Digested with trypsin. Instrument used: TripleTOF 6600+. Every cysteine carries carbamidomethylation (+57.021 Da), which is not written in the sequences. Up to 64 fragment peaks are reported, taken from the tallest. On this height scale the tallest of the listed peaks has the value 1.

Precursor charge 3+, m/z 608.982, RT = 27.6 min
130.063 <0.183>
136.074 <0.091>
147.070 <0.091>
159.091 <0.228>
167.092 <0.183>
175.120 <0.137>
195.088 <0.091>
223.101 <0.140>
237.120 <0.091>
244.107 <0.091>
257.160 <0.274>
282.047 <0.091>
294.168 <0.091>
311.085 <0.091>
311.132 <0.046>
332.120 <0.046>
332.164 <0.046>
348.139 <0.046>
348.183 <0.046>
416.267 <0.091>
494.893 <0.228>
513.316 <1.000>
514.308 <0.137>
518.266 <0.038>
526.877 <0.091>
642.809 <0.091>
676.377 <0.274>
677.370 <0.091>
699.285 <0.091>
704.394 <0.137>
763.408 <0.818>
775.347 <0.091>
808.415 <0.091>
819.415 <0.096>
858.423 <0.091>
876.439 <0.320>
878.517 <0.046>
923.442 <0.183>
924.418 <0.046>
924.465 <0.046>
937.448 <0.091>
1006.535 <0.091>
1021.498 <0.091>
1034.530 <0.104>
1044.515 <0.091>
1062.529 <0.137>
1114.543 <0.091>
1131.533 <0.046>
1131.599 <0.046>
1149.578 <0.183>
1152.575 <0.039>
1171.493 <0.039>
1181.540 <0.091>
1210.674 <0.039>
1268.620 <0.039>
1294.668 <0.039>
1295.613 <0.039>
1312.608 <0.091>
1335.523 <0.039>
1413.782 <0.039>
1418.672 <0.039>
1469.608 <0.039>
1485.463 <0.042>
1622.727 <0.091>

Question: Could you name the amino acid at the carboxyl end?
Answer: Arginine, written R.

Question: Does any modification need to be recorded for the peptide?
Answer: No, none to report.

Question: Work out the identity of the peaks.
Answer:
mz,ion
175.120,y1 +R
416.267,y3 +QL
513.316,y4 +P
257.160,y4²⁺
676.377,y5 +Y
763.408,y6 +S
704.394,b6
819.415,b7 +D
876.439,b8 +G
1062.529,b9 +W
1149.578,b10 +S
1312.608,b11 +Y
858.423,b8-H2O
1044.515,b9-H2O
1131.533,b10-H2O
1295.613,b11-NH3
1034.530,a9
244.107,internal GW
136.074,imm(Y)
159.091,imm(W)

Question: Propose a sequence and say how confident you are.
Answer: IKDSFIDGWSYPQLR
Confidence: 99%

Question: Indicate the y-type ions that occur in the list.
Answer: y1, y3, y4, y5 and y6.

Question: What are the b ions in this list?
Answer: b6, b7, b8, b9, b10 and b11.

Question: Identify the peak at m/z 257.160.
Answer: The peak at m/z 257.160 is y4²⁺: the last 4 residues (PQLR), charge 2+.